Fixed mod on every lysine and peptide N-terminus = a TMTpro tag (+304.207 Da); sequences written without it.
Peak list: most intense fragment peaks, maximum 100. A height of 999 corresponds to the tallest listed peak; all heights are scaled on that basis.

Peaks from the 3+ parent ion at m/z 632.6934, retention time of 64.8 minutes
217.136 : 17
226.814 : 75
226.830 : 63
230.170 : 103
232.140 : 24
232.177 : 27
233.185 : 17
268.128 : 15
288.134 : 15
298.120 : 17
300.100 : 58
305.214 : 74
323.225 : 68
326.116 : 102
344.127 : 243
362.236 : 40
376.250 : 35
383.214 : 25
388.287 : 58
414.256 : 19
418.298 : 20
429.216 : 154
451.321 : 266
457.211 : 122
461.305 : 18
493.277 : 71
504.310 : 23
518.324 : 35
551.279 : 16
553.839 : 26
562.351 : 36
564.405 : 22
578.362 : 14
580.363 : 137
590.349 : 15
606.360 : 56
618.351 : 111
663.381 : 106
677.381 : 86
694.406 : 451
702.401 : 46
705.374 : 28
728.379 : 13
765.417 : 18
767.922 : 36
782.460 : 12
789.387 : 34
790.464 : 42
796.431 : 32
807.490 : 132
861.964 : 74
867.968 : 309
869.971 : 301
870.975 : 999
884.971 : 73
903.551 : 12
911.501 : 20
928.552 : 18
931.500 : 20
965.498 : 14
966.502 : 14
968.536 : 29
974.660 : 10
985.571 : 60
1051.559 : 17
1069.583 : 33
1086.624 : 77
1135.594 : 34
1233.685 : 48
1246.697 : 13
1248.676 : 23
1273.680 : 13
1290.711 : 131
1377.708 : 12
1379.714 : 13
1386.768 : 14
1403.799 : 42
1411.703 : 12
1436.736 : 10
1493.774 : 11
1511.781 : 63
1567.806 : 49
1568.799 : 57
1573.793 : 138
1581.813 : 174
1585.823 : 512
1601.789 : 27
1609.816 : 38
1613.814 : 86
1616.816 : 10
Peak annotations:
| m/z | ion |
|---|---|
| 1290.711 | y9 |
| 663.381 | b4 |
| 1086.624 | y7 |
| 305.214 | cleaved tag |
| 493.277 | b2 |
| 985.571 | y6 |
| 606.360 | b3 |
| 1233.685 | y8 |
| 702.401 | y10²⁺ |
| 1403.799 | y10 |
| 362.236 | b1 |
| 767.922 | y11²⁺ |
| 232.140 | y2 |
| 911.501 | b6 |
| 414.256 | y4²⁺ |
| 928.552 | y5 |
| 1051.559 | b8-H2O |
| 578.362 | a3 |
| 1386.768 | y10-NH3 |
| 1273.680 | y9-NH3 |
Candidates:
1) GMLGFTGTYKGR, 90%
Modified residues: only the fixed ones | Molecular formula: C73[13C]14H140N18[15N]4O22S | Monoisotopic mass: 1895.0584 Da | Share of listed intensity explained: 13% | Cleavages seen: 9 of 11 | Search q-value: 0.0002

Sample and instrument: Digestion of the proteins employed trypsin. Note that the instrument was Orbitrap Fusion Lumos.